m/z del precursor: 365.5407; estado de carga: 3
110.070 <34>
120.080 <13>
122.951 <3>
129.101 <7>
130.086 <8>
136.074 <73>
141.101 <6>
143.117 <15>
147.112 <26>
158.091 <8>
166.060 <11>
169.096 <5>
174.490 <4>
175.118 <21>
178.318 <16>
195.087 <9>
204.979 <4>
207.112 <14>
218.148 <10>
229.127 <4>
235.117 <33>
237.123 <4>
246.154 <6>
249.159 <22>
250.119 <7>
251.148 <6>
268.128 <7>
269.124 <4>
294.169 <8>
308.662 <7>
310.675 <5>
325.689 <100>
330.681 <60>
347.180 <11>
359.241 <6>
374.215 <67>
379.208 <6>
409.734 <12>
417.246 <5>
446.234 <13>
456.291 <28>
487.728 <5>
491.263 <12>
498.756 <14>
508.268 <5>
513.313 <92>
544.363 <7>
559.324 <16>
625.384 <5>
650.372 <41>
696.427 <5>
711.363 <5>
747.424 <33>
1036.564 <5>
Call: IYAPHGPLAR
Probability: 99%
Modified residues: none; Monoisotopic mass: 1093.6033 Da; Mass error: -2.7 ppm; Intensity explained: 64%; Bonds covered: 9 of 9; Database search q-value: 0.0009; Specificity: one end was not made by the enzyme
Peaks accounted for: 110.070 [Imm-H] | 136.074 [Imm-Y] | 141.101 [int AP-CO] | 158.091 [y1-NH3+] | 169.096 [int AP] | 175.118 [y1+] | 195.087 [int HG] | 229.127 [y2-NH3+] | 235.117 [int PH] | 246.154 [y2+] | 249.159 [a2+] | 325.689 [y6++] | 359.241 [y3+] | 374.215 [y7++] | 409.734 [y8++] | 456.291 [y4+] | 491.263 [y9++] | 513.313 [y5+] | 650.372 [y6+] | 747.424 [y7+]

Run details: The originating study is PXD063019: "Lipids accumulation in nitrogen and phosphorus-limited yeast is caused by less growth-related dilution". The study's record names Yarrowia lipolytica and Rhodotorula toruloides. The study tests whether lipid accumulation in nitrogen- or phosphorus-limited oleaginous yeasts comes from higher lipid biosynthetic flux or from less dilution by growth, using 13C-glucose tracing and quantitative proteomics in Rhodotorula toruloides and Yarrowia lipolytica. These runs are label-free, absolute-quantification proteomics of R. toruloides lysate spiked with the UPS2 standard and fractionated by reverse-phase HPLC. Recorded for this sample: strain: IFO0880; material: cells; method: label-free data-dependent acquisition, Orbitrap Fusion Lumos. Digestion of the proteins employed trypsin. Fragmentation | HCD.